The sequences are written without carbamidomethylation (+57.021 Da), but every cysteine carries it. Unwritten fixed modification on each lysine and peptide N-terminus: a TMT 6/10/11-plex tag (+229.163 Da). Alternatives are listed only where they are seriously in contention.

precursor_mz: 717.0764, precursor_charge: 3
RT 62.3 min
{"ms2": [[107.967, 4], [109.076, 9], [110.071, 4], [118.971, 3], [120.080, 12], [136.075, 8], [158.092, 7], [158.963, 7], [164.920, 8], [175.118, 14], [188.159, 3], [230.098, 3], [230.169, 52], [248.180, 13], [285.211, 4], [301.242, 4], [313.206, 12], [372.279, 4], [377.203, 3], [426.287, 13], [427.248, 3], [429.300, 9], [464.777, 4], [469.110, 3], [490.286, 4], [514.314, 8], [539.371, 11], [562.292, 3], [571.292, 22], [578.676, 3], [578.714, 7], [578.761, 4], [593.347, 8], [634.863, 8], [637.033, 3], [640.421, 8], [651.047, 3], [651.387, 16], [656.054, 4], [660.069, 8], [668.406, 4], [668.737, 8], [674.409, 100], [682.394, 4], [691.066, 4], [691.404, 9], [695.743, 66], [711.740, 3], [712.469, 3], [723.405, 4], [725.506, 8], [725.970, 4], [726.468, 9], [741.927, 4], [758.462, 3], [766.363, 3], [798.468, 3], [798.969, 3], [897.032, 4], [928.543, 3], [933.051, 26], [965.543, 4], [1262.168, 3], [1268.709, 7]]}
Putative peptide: M[Oxidation]LITIM[Oxidation]GTVKPNANR (fairly high, 90%)
Modifications: oxidation on M1 and oxidation on M6; Formula: C87[13C]8H167N23[15N]2O26S2; Theoretical neutral mass: 2148.2165 Da; Precursor error: -4.2 ppm; Intensity explained: 39%; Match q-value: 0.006; Source protein: Galectin-3 (Lgals3, P16110); Location: 144-158; Precursor neutral mass: 2148.207 Da; Residues whose order the peaks leave open: I3-T4, I5-M6, G7-T8, P11-N14
What each peak is: 158.092: y1-17 | 175.118: y1 | 230.169: whole tag | 377.203: b1 | 426.287: b2-64 | 464.777: y6^2 | 490.286: b2 | 514.314: y7^2 | 539.371: b3-64 | 571.292: y5 | 593.347: y9^2 | 640.421: b4-64 | 691.404: y11-64^2 | 695.743: p-64^3 | 723.405: y11^2 | 928.543: y6

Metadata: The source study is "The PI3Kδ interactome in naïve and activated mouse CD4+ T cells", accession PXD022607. Sampled organism(s): Mus musculus. Recorded for this sample: material: CD4+ T cell blasts; extract: streptavidin affinity purification; mixed: p110δ-AviTag vs control pull-down, unstimulated vs TCR-stimulated. Protease: trypsin. Spectra were recorded on Q Exactive Plus using HCD fragmentation.